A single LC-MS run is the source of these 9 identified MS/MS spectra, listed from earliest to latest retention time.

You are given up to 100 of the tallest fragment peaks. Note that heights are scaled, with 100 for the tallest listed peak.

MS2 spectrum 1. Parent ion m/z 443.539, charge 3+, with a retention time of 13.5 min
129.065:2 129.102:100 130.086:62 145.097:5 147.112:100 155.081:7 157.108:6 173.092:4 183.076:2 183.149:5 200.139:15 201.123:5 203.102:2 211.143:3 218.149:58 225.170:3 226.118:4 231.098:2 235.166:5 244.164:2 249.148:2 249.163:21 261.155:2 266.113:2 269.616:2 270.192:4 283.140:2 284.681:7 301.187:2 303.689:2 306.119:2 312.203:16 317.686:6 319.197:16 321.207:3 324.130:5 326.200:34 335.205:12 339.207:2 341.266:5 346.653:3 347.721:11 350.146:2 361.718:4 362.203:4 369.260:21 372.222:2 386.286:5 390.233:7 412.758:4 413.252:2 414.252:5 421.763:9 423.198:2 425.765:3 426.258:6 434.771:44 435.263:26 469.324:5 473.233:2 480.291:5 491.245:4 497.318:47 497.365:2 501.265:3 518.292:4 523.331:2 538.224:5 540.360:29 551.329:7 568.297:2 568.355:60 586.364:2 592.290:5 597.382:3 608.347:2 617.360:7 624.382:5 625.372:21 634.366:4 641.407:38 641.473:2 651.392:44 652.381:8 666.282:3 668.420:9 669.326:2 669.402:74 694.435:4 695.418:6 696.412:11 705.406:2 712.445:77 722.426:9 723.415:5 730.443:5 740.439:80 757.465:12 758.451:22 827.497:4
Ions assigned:
mz,ion
147.112,y1 +K
261.155,y2 +N
362.203,y3 +T
491.245,y4 +E
592.290,y5 +T
324.130,b3 +GEH
423.198,b4 +V
538.224,b5 +D
269.616,b5(2+)
666.282,b6 +Q
129.102,y1-H2O
130.086,y1-NH3
173.092,y3-NH3(2+)
473.233,y4-H2O
306.119,b3-H2O
Match: GEHVDQATETNK, 99%
Probably mixed in: RIVQATAK (2+, m/z 443.77): y2 218.149, b2 270.192, y3 319.197, b3 369.260, y4 390.233, b4 497.318, y5 518.292, b5 568.355, y6 617.360, b6 669.402, y7 730.443, b7 740.439

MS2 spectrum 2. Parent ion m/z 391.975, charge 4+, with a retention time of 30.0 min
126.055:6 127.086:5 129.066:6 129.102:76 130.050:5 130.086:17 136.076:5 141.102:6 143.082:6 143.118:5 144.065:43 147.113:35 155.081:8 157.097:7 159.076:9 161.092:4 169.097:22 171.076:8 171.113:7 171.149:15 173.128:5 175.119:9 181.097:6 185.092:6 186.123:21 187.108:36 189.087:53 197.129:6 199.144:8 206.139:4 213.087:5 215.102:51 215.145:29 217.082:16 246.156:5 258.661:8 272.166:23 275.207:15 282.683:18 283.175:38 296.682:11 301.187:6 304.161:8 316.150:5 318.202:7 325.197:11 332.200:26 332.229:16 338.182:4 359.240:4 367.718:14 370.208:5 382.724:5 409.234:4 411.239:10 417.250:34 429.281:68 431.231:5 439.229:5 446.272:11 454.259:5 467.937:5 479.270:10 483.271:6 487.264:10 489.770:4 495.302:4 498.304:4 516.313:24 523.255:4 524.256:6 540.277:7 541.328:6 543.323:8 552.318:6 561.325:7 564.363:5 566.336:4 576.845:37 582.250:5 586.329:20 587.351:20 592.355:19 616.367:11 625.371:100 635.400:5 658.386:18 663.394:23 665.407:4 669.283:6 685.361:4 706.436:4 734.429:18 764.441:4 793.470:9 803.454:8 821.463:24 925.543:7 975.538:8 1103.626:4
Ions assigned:
mz,ion
147.113,y1 +K
275.207,y2 +K
332.229,y3 +G
429.281,y4 +P
215.145,y4(2+)
516.313,y5 +S
258.661,y5(2+)
587.351,y6 +A
658.386,y7 +A
925.543,y10 +PGL
541.328,y11(2+) +R
576.845,y12(2+) +A
625.371,y13(2+) +P
417.250,y13(3+)
215.102,b2 +VD
316.150,b3 +T
489.770,b10(2+)
129.102,y1-H2O
130.086,y1-NH3
498.304,y5-H2O
616.367,y13-H2O(2+)
187.108,a2
283.175,internal PGK
325.197,internal PAR
370.208,internal SPGK
479.270,internal PARPG
592.355,internal PARPGL
Match: VDTPARPGLAASPGKK, 99%

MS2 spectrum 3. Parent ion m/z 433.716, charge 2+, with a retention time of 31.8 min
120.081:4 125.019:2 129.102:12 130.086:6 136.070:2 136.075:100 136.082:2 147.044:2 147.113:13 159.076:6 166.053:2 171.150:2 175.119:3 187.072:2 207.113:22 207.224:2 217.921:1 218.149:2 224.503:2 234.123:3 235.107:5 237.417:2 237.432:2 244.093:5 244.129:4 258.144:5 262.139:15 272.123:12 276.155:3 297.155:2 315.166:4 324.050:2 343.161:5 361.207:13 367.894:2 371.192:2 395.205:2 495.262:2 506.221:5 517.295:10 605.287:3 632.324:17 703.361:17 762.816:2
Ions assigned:
mz,ion
147.113,y1 +K
262.139,y2 +D
361.207,y3 +V
517.295,y5 +GV
632.324,y6 +D
703.361,y7 +A
235.107,b2 +YA
506.221,b5 +DGV
605.287,b6 +V
129.102,y1-H2O
130.086,y1-NH3
244.129,y2-H2O
207.113,a2
159.076,internal AD-CO
187.072,internal AD
244.093,internal ADG
272.123,internal DGV
343.161,internal ADGV
371.192,internal DGVV
136.075,immonium Y
Match: YADGVVDK, 99%

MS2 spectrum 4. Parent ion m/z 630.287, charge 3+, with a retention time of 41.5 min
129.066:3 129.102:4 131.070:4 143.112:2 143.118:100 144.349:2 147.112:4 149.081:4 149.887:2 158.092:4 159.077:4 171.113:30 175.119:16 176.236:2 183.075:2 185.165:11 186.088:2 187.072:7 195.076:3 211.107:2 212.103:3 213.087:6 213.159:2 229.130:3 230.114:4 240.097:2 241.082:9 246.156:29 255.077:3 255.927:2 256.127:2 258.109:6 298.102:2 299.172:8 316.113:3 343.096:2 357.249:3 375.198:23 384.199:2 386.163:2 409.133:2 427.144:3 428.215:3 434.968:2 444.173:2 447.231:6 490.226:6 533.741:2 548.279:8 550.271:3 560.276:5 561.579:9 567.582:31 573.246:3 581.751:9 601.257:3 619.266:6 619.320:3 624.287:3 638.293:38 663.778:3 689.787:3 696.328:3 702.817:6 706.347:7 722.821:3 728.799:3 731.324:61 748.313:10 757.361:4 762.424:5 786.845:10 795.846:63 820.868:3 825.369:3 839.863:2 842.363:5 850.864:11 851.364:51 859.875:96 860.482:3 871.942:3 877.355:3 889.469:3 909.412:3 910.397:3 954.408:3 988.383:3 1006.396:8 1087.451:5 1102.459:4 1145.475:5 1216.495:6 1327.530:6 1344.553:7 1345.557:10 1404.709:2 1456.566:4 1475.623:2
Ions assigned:
mz,ion
175.119,y1 +R
246.156,y2 +A
375.198,y3 +E
490.226,y4 +D
619.266,y5 +E
748.313,y6 +E
877.355,y7 +E
1006.396,y8 +E
581.751,y9(2+) +R
638.293,y10(2+) +I
702.817,y11(2+) +E
731.324,y12(2+) +G
795.846,y13(2+) +E
859.875,y14(2+) +Q
909.412,y15(2+) +V
171.113,b2 +AV
299.172,b3 +Q
428.215,b4 +E
158.092,y1-NH3
229.130,y2-NH3
601.257,y5-H2O
988.383,y8-H2O
1145.475,y9-NH3
786.845,y13-H2O(2+)
850.864,y14-H2O(2+)
851.364,y14-NH3(2+)
143.118,a2
624.287,p-H2O(3+)
159.077,internal EG-CO
187.072,internal EG
230.114,internal QE-CO
240.097,internal QE-H2O
258.109,internal QE
298.102,internal EGE-H2O
316.113,internal EGE
444.173,internal QEGE
Match: AVQEGEIREEEEDEAR, 99%

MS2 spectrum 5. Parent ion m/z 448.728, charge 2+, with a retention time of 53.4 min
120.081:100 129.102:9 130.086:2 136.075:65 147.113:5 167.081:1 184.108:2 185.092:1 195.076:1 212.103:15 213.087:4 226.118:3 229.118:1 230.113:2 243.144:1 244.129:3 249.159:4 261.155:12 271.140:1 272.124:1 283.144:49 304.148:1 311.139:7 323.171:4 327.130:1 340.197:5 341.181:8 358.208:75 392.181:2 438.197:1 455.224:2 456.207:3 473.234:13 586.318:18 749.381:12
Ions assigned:
mz,ion
147.113,y1 +K
261.155,y2 +N
358.208,y3 +P
473.234,y4 +D
586.318,y5 +I
749.381,y6 +Y
311.139,b2 +FY
129.102,y1-H2O
130.086,y1-NH3
243.144,y2-H2O
244.129,y2-NH3
340.197,y3-H2O
341.181,y3-NH3
455.224,y4-H2O
456.207,y4-NH3
283.144,a2
184.108,internal PN-CO
185.092,internal DP-CO
212.103,internal PN
213.087,internal DP
229.118,internal ID
327.130,internal DPN
392.181,internal YID
120.081,immonium F
136.075,immonium Y
Match: FYIDPNK, 99%

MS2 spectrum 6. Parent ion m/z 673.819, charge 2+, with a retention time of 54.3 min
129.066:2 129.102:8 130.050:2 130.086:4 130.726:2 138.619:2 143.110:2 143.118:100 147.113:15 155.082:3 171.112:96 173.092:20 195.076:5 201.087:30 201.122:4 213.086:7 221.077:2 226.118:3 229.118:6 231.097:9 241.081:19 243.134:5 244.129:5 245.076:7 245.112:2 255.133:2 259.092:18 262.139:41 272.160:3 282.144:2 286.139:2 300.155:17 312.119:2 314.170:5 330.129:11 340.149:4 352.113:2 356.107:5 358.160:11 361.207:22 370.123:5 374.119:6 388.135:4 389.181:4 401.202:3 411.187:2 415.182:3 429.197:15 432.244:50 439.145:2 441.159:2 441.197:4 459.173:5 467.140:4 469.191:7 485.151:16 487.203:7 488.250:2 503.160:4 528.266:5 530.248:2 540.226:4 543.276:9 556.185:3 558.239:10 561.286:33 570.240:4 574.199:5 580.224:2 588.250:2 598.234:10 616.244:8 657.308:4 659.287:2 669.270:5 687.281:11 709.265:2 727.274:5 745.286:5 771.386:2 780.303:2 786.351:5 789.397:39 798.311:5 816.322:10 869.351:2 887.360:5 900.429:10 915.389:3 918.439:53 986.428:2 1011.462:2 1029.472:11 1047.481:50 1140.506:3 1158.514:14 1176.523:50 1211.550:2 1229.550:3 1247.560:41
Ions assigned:
mz,ion
147.113,y1 +K
262.139,y2 +D
361.207,y3 +V
432.244,y4 +A
561.286,y5 +E
789.397,y7 +DL
918.439,y8 +E
1047.481,y9 +E
1176.523,y10 +E
1247.560,y11 +A
171.112,b2 +VA
300.155,b3 +E
429.197,b4 +E
558.239,b5 +E
786.351,b7 +DL
915.389,b8 +E
986.428,b9 +A
129.102,y1-H2O
130.086,y1-NH3
244.129,y2-H2O
245.112,y2-NH3
543.276,y5-H2O
771.386,y7-H2O
900.429,y8-H2O
1029.472,y9-H2O
1158.514,y10-H2O
1229.550,y11-H2O
282.144,b3-H2O
411.187,b4-H2O
540.226,b5-H2O
143.118,a2
272.160,a3
401.202,a4
530.248,a5
173.092,internal AE-CO
201.087,internal AE
201.122,internal DL-CO
229.118,internal DL
231.097,internal EE-CO
241.081,internal EE-H2O
243.134,internal LE
245.076,internal ED
259.092,internal EE
286.139,internal AVD
312.119,internal AEE-H2O
314.170,internal LEA
330.129,internal AEE
340.149,internal EDL-H2O
356.107,internal EED-H2O
358.160,internal EDL
370.123,internal EEE-H2O
374.119,internal EED
388.135,internal EEE
415.182,internal EAVD
459.173,internal AEEE
487.203,internal EEDL
503.160,internal EEED
Match: VAEEEDLEAVDK, 99%

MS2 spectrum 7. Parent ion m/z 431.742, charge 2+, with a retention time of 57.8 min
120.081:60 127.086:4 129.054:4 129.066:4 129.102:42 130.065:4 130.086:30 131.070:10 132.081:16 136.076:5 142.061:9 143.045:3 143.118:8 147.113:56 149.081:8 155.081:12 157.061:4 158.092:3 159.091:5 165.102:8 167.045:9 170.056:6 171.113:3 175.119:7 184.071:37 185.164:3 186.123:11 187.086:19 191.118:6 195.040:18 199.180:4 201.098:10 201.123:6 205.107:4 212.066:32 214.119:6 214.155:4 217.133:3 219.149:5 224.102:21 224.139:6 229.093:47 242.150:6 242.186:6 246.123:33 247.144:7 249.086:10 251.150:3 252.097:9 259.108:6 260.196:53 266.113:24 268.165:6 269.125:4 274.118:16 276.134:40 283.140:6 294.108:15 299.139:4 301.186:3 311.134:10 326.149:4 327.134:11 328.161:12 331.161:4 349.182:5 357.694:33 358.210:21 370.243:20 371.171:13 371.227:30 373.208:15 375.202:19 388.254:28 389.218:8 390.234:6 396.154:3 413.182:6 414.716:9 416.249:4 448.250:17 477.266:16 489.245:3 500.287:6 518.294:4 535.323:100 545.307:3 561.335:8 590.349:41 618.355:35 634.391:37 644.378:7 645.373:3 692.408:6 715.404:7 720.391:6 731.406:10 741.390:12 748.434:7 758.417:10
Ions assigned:
mz,ion
147.113,y1 +K
260.196,y2 +L
388.254,y3 +Q
535.323,y4 +F
268.165,y4(2+)
634.391,y5 +V
748.434,y6 +N
229.093,b2 +NN
328.161,b3 +V
129.102,y1-H2O
130.086,y1-NH3
242.186,y2-H2O
370.243,y3-H2O
371.227,y3-NH3
518.294,y4-NH3
731.406,y6-NH3
212.066,b2-NH3
311.134,b3-NH3
201.098,a2
375.202,internal VFQ
389.218,internal FQL
489.245,internal NVFQ
120.081,immonium F
Match: NNVFQLK, 99%

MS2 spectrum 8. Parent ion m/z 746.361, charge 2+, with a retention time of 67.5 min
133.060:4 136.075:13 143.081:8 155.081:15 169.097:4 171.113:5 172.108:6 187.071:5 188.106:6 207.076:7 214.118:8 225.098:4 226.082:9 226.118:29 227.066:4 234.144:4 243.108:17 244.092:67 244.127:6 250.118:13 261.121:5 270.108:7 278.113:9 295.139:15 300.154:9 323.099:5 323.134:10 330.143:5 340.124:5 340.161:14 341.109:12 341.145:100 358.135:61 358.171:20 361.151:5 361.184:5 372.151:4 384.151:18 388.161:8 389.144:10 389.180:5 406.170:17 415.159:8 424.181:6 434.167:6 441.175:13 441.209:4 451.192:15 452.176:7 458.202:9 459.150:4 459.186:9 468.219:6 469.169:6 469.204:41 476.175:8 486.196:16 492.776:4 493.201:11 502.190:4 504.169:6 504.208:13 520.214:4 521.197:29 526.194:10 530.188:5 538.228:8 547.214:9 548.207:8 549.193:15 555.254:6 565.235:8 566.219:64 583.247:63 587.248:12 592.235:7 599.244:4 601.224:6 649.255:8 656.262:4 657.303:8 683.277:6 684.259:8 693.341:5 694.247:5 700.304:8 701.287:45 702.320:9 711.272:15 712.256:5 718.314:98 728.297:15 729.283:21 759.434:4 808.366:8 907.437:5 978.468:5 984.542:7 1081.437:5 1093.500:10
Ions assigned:
mz,ion
234.144,y2 +SK
693.341,y7
808.366,y8 +D
907.437,y9 +V
978.468,y10 +A
1093.500,y11 +D
171.113,b2 +LG
300.154,b3 +E
Match: LGEVDAVDLSSDGSK, 90%

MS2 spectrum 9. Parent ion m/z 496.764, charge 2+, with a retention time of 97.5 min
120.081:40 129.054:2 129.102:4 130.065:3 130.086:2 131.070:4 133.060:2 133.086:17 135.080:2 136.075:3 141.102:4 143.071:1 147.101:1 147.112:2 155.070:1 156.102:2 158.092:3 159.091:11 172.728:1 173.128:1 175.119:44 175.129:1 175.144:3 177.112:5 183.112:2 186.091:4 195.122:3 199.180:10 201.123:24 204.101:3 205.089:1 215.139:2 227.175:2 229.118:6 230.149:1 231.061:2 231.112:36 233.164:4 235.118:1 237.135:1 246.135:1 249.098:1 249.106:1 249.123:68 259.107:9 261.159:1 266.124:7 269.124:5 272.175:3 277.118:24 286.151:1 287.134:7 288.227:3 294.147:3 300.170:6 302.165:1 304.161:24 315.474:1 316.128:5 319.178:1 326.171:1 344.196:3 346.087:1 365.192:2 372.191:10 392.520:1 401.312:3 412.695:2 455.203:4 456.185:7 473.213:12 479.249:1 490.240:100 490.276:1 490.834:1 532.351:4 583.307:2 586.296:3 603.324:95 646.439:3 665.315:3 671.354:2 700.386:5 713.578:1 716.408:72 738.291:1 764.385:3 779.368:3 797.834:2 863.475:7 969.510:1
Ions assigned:
mz,ion
175.119,y1 +R
304.161,y2 +E
490.240,y3 +W
603.324,y4 +L
302.165,y4(2+)
716.408,y5 +L
863.475,y6 +F
277.118,b2 +EF
158.092,y1-NH3
286.151,y2-H2O
287.134,y2-NH3
473.213,y3-NH3
586.296,y4-NH3
259.107,b2-H2O
372.191,b3-H2O
671.354,b5-H2O
249.123,a2
199.180,internal LL-CO
227.175,internal LL
233.164,internal FL-CO
261.159,internal FL
272.175,internal LW-CO
300.170,internal LW
316.128,internal WE
120.081,immonium F
159.091,immonium W
Match: EFLLWER, 99%

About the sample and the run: Source species: Marchantia polymorpha. The digesting enzyme was trypsin. Acquired on Orbitrap Exploris 480 with HCD.